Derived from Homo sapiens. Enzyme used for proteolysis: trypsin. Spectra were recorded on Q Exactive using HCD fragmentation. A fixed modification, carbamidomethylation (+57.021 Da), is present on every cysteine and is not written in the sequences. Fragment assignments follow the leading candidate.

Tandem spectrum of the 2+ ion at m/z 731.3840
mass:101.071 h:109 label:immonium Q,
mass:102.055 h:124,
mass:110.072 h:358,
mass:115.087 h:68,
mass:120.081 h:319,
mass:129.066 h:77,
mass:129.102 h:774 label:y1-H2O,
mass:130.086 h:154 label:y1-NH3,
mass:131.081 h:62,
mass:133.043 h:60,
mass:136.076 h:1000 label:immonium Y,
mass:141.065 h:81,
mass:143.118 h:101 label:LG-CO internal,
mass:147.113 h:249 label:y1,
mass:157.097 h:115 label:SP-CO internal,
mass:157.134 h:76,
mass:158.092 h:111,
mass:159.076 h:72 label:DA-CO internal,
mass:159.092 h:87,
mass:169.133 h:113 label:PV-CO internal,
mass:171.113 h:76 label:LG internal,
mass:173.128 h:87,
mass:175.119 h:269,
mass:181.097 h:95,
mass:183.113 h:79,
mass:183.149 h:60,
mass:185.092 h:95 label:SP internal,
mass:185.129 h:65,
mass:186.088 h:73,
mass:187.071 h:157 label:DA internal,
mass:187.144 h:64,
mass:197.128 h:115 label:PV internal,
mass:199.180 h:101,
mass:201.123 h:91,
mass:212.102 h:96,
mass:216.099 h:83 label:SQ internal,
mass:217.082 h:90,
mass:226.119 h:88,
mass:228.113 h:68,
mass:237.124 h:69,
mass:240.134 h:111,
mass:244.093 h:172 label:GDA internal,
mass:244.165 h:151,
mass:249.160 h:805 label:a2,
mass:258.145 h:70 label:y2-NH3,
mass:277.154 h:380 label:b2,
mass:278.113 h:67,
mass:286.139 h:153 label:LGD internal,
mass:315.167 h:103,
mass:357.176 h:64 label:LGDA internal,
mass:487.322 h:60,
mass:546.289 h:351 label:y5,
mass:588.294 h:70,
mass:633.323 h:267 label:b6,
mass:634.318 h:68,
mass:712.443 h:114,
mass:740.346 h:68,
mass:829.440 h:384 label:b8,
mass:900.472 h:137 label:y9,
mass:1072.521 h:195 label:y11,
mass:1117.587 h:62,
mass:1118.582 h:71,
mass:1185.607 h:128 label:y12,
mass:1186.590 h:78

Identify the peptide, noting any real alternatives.
YLLGDAPVSPSSQK - 99%

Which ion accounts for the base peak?
The ion at m/z 136.076 is immonium Y, corresponding to the immonium ion of tyrosine.